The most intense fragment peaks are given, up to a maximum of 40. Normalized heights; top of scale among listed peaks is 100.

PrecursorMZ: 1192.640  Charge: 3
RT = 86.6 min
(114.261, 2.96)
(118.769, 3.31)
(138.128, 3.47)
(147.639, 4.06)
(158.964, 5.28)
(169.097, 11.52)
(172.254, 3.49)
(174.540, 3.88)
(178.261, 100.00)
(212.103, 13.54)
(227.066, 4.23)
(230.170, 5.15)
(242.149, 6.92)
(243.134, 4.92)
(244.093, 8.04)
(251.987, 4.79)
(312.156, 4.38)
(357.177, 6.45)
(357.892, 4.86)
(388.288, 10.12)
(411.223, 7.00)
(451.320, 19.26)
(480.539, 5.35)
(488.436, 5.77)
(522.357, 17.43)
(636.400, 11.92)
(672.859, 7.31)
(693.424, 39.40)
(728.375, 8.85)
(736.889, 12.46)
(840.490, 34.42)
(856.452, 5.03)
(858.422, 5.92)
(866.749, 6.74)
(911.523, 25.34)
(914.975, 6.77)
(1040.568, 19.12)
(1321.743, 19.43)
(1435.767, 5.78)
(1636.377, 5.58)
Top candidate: ENPNANK(+304.21)GTLEDQIIQANPALEAFGNAK(+304.21)
Certainty: probable, 90%
Lower-ranked matches: none
Modified residues: a TMTpro tag on K7 and a TMTpro tag on K28
Calculated mass: 3574.8877 Da
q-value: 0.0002
From protein: Myosin-6 (Myh6, Q02566)
Residues: 208-235
Organism: Mus musculus
Annotated peaks:
| m/z | ion |
|---|---|
| 451.320 | y1 |
| 522.357 | y2 |
| 636.400 | y3 |
| 693.424 | y4 |
| 840.490 | y5 |
| 911.523 | y6 |
| 1040.568 | y7 |
| 1321.743 | y10 |
| 244.093 | b2 |
| 736.889 | b11²⁺ |
| 858.422 | b13²⁺ |
| 914.975 | b14²⁺ |
| 227.066 | b2-NH3 |
| 728.375 | b11-NH3²⁺ |
| 169.097 | int PA |
| 212.103 | int NP |
| 242.149 | int QI |
| 243.134 | int LE |
| 357.177 | int DQI |
| 411.223 | int PALE |

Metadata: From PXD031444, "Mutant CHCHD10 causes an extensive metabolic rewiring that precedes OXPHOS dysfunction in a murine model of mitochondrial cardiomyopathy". The sample is from Mus musculus. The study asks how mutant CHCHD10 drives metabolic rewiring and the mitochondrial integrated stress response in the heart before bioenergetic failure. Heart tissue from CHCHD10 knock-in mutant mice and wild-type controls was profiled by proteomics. Conditions of this sample: material: heart. Proteins were subjected to digestion with trypsin. Fragment spectra were generated by HCD and measured on Orbitrap Fusion Lumos.